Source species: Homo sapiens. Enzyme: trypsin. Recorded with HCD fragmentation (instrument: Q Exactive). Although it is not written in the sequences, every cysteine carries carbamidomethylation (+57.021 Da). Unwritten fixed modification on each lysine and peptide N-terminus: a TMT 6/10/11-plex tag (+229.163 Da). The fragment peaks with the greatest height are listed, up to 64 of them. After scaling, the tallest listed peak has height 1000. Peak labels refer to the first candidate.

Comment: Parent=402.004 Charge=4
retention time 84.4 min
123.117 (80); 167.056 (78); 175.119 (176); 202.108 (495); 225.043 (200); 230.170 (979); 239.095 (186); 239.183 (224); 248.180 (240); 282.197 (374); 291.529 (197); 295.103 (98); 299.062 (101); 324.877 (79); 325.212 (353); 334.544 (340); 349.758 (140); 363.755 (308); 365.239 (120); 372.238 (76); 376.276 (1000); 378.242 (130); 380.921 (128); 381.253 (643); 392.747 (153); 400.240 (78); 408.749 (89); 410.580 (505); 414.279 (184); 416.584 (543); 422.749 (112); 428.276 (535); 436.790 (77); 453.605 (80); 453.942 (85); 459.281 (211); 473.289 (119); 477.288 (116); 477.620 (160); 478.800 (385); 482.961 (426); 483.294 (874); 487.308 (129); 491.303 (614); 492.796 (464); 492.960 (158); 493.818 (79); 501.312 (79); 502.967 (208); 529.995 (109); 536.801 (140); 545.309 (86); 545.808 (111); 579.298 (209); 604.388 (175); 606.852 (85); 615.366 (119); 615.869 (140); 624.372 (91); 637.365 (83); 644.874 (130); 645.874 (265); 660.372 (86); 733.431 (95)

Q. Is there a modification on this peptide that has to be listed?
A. No.

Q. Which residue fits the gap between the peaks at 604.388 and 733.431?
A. For a gap of 129.043, the match is glutamate (E), with residue mass 129.043.

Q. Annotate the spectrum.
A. 376.276 -> y1+ +K; 491.303 -> y2+ +D; 604.388 -> y3+ +L; 733.431 -> y4+ +E; 436.790 -> b3++ +RKE; 291.529 -> b3+++; 501.312 -> b4++ +E; 334.544 -> b4+++; 372.238 -> b5+++ +L; 615.366 -> b6++ +D; 410.580 -> b6+++; 473.289 -> y2-H2O+; 363.755 -> b2-NH3++; 428.276 -> b3-NH3++; 492.796 -> b4-NH3++; 606.852 -> b6-NH3++; 230.170 -> intact tag; 615.869 -> b6++ isotope

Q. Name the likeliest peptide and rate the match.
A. RKEELDK [0.90]

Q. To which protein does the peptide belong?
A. Calpain-8 (CAPN8, A6NHC0), residues 311 to 317.

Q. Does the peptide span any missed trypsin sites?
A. 2, on the C-terminal side of R1 and K2.

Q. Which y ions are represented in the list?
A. y1, y2, y3 and y4.

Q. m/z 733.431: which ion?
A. The peak at m/z 733.431 is y4+: the last 4 residues (ELDK), charge 1+.